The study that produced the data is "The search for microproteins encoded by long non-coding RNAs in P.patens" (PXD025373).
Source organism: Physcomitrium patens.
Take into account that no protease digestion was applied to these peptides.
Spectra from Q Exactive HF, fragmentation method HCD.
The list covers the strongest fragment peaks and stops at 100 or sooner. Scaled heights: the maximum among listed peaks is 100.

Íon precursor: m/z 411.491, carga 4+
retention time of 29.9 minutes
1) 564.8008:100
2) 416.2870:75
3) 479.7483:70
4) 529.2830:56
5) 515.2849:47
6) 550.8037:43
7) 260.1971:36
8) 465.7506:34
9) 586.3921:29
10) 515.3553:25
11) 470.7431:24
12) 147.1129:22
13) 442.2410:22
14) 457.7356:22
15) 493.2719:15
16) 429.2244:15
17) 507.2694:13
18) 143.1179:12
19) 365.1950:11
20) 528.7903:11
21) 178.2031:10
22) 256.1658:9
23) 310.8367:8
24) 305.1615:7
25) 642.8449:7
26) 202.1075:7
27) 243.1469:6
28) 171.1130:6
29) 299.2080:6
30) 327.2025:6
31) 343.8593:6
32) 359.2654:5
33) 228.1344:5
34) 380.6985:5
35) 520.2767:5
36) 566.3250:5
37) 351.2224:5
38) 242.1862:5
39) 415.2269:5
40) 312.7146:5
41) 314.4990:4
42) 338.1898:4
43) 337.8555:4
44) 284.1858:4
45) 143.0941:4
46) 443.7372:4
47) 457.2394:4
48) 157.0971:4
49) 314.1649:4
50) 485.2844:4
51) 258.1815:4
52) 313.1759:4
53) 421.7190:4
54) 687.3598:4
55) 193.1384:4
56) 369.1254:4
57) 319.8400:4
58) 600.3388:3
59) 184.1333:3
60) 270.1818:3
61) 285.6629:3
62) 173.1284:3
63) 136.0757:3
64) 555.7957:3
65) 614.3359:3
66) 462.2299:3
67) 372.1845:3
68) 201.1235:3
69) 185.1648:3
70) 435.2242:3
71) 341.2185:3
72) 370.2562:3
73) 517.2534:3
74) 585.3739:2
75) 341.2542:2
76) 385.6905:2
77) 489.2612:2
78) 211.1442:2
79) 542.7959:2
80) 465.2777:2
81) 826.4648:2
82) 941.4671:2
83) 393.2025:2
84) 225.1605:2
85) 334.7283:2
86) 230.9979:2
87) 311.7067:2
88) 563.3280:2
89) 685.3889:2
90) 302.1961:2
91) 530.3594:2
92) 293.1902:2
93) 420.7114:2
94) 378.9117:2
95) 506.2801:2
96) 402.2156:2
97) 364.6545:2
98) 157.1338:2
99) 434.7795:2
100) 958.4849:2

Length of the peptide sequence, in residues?
Residues: 15.

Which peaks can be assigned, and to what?
147.1129 = y1+ | 260.1971 = y2+ | 359.2654 = y3+ | 416.2870 = y4+ | 515.3553 = y5+ | 258.1815 = y5++ | 586.3921 = y6+ | 171.1130 = b2+ | 442.2410 = b4+ | 365.1950 = b6++ | 429.2244 = b7++ | 958.4849 = b8+ | 479.7483 = b8++ | 529.2830 = b9++ | 564.8008 = b10++ | 614.3359 = b11++ | 642.8449 = b12++ | 242.1862 = y2-H2O+ | 341.2542 = y3-H2O+ | 420.7114 = b7-NH3++ | 941.4671 = b8-NH3+ | 470.7431 = b8-H2O++ | 520.2767 = b9-H2O++ | 555.7957 = b10-H2O++ | 143.1179 = a2+ | 157.0971 = int. VG | 173.1284 = int. TV-CO | 201.1235 = int. TV | 228.1344 = int. AVG | 256.1658 = int. VGV | 270.1818 = int. VAV | 327.2025 = int. VAVG | 485.2844 = int. RQTV | 517.2534 = int. MRQT

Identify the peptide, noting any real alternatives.
  AVRDMRQTVAVGVIK | 0.99

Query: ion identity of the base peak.
Peak at m/z 564.8008, assigned b10++: the first 10 residues (AVRDMRQTVA), charge 2+.

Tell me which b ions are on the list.
b2, b4, b6, b7, b8, b9, b10, b11 and b12.

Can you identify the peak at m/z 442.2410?
The peak at m/z 442.2410 is b4+: the first 4 residues (AVRD), charge 1+.

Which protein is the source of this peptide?
Elongation factor 1-alpha (LOC112292582, A9SJB4), residues 413 to 427 (shared; other genes: 6).